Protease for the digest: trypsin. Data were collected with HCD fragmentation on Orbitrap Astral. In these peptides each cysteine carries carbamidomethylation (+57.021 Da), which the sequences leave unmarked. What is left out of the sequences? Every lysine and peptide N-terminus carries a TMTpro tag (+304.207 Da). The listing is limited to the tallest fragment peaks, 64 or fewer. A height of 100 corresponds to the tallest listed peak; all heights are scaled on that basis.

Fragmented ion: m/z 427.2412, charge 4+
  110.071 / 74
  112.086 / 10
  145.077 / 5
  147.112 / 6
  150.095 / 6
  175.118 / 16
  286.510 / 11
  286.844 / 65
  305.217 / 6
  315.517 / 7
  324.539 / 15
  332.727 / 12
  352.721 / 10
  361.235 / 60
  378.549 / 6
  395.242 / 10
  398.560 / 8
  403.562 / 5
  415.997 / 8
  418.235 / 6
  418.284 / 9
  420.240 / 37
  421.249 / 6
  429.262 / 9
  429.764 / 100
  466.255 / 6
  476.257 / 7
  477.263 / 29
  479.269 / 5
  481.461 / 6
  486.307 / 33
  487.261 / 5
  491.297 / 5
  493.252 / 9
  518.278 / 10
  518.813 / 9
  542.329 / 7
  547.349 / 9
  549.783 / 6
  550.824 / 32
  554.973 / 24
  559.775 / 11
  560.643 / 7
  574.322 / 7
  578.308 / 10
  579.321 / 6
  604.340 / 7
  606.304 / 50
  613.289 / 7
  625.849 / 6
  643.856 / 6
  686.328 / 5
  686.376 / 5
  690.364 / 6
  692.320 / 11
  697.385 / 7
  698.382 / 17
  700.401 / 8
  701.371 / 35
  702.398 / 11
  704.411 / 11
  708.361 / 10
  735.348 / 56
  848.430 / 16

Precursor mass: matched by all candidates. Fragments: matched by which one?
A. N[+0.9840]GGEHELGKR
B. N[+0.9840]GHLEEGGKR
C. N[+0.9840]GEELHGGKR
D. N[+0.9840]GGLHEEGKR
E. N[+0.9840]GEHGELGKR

C, sequence N[+0.9840]GEELHGGKR. Matched b and y ion counts: 5 for A, 7 for B, 15 for C, 5 for D and 7 for E.

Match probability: 99%
Interpreted peaks:
110.071,H immonium
112.086,R-17 immonium
175.118,y1
286.844,y5^3
324.539,y6^3
332.727,y3^2
352.721,y4-17^2
361.235,y4^2
420.240,b1
421.249,y5-17^2
429.764,y5^2
477.263,b2
486.307,y6^2
493.252,b6^2
547.349,int(GGK)
550.824,y7^2
578.308,a3
606.304,b3
643.856,y9^2
735.348,b4
848.430,b5